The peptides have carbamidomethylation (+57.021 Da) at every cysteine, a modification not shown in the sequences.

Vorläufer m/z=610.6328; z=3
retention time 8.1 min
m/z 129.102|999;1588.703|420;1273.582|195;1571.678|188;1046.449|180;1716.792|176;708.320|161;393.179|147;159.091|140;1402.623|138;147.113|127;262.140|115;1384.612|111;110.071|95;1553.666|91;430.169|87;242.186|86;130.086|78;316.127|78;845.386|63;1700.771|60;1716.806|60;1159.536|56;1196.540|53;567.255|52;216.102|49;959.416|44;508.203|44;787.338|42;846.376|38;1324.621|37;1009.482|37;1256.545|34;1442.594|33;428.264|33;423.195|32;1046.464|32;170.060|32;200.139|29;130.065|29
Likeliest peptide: IKWENLSNHVTDMDK
Confidence in the match: confident, 99%
Precursor mass error: -0.7 ppm
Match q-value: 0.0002
Observed mass: 1828.877 Da
Residues whose order the peaks leave open: V10-T11
Peak assignments:
110.071: immonium H
129.102: y1-H2O
130.086: y1-NH3
147.113: y1
159.091: immonium W
242.186: b2
262.140: y2
316.127: internal-WE
393.179: y3
423.195: y7++
428.264: b3
430.169: internal-WEN
508.203: y4
708.320: y6
845.386: y7
959.416: y8
1046.464: y9
1159.536: y10
1256.545: y11-NH3
1273.582: y11
1384.612: y12-H2O
1402.623: y12
1571.678: y13-NH3
1588.703: y13
1716.806: y14

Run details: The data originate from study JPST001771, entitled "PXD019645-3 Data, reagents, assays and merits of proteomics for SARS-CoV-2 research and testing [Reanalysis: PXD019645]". Conditions of this sample: material: cells. Digestion protease: trypsin. Instrument of acquisition: Orbitrap Fusion Lumos.